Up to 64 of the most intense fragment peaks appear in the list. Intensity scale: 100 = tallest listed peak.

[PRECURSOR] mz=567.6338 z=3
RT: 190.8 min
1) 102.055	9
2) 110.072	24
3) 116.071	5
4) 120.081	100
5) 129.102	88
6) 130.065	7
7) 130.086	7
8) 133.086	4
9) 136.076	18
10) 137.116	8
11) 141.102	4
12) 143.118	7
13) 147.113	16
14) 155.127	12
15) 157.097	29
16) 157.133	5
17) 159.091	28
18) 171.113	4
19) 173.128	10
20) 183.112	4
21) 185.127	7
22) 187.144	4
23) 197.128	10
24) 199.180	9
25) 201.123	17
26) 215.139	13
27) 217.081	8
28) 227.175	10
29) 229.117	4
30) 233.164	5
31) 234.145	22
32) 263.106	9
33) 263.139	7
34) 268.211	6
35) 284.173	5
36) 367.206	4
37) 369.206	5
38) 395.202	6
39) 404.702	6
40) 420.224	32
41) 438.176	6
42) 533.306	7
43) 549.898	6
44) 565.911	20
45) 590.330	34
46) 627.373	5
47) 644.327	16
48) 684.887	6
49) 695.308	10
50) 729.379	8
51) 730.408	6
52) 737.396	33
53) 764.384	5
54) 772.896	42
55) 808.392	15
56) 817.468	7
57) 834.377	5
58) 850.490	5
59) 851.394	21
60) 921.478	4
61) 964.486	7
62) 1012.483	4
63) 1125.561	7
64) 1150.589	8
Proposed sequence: [+43.0058]-LSGLHGQDLFGIWSK
Probability: 99%
Other contenders: none
Mass error: +6.7 ppm; Matched intensity: 67%; Source protein: Prostatic acid phosphatase (ACP3, P15309); Protein's organism: Homo sapiens; Neutral mass: 1699.880 Da; Residues the ladder does not order: G3-L4, G6-D8
Explained peaks:
F immonium: 120.081
a(1): 129.102
y(14)^2: 772.896
y(5): 590.330
y(6): 737.396
y(3): 420.224
b(1): 157.097
W immonium: 159.091
H immonium: 110.072
y(2): 234.145
b(8): 851.394
internal DL-CO: 201.123
y(1): 147.113
y(11)^2: 644.327
y(13)^2: 729.379
y(10): 1150.589
y(1)-NH3: 130.086
b(9): 964.486
internal GL-CO: 143.118
y(4): 533.306
internal SGLH: 395.202
internal HGQD: 438.176
y(14)-NH3^2: 764.384
y(6)^2: 369.206
b(8)-NH3: 834.377
internal GL: 171.113
internal DL: 229.117

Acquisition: Material from Homo sapiens was analysed. The sample: material: prostate tissue (FFPE radical prostatectomy); extract: whole cell protein extract, SAX fractionated; method: Super-SILAC spike-in reference, Q Exactive. Proteins were subjected to digestion with trypsin. Ions fragmented via HCD.